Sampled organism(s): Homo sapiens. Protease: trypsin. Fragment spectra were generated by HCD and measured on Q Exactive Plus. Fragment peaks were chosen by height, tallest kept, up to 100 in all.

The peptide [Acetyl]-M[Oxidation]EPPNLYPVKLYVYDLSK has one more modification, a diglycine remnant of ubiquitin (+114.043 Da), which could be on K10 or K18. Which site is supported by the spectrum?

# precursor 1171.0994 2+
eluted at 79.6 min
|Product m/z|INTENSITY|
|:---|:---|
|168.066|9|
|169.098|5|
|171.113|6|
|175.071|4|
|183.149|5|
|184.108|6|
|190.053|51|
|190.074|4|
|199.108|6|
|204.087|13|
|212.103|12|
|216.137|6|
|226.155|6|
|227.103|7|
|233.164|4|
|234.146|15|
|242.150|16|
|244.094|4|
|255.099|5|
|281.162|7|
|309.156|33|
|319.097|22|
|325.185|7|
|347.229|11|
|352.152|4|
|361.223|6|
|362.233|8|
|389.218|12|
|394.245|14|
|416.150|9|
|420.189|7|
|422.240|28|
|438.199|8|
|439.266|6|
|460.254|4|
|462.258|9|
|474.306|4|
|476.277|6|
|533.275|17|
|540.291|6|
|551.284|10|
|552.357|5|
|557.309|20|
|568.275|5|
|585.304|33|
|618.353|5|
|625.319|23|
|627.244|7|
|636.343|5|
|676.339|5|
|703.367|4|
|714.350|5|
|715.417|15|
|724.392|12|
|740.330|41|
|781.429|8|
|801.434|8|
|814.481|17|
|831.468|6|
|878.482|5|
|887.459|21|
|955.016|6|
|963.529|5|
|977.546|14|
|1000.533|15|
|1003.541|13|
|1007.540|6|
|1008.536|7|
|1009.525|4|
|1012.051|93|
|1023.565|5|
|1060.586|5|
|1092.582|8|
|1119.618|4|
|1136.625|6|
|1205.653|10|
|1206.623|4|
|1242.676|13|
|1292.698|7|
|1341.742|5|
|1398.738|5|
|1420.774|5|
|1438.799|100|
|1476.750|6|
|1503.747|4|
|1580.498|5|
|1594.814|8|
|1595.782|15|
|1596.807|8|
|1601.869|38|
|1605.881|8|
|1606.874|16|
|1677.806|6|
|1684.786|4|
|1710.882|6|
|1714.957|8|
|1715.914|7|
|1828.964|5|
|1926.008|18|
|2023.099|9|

The modification must be on K10, not on K18, to fit y2 at 234.146, y5 at 625.319 and y7 at 887.459. The modification is on K10: [Acetyl]-M[Oxidation]EPPNLYPVK[GG]LYVYDLSK.

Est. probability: 99%
Peak annotations: 184.108: internal PN-CO | 190.053: b1 | 199.108: internal EP-CO | 212.103: internal PN | 216.137: y2-H2O | 227.103: internal EP | 234.146: y2 | 255.099: b2-CH4SO | 309.156: internal PPN | 319.097: b2 | 325.185: internal PNL | 347.229: y3 | 352.152: b3-CH4SO | 416.150: b3 | 422.240: internal PPNL | 438.199: internal EPPN | 439.266: internal PVK[GG] | 462.258: y4 | 585.304: internal PPNLY | 625.319: y5 | 627.244: b5 | 715.417: internal PVK[GG]LY | 724.392: y6 | 740.330: b6 | 801.434: y12++ | 814.481: internal PVK[GG]LYV | 887.459: y7 | 955.016: y15-NH3++ | 963.529: y15++ | 1000.533: y8 | 1003.541: y16-NH3++ | 1012.051: y16++ | 1242.676: y9 | 1341.742: y10 | 1420.774: y11-H2O | 1438.799: y11 | 1601.869: y12 | 1714.957: y13 | 1828.964: y14 | 2023.099: y16